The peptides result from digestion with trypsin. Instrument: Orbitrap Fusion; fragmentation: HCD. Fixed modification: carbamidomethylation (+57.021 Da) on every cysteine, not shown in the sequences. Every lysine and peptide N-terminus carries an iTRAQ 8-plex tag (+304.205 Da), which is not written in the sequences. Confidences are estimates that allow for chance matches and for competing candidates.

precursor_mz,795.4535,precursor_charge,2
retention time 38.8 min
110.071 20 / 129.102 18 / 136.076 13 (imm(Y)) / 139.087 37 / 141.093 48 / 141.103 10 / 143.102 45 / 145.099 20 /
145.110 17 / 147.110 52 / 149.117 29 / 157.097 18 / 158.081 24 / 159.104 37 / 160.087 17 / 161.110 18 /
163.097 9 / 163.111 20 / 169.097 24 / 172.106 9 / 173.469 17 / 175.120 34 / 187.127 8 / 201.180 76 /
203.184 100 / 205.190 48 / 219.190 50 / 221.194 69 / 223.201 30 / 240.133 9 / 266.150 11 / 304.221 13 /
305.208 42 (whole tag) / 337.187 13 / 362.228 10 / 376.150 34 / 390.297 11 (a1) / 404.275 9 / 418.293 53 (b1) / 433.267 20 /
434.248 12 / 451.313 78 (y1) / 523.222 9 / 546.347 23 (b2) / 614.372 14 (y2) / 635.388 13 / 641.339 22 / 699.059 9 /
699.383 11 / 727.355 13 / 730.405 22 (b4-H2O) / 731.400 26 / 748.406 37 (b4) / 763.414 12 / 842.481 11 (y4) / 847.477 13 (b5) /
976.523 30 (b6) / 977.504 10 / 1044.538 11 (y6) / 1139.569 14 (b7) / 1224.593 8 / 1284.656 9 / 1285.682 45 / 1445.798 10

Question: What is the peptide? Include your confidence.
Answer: LQSDVEYK
Certainty: high

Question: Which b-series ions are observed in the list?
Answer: b1, b2, b4, b5, b6 and b7.

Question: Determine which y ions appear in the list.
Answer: y1, y2, y4 and y6.

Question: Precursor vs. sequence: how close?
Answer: The computed m/z is 795.4534; the error is therefore +0.2 ppm.

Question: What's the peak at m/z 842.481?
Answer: m/z 842.481 represents y4, namely the last 4 residues (VEYK), charge 1+.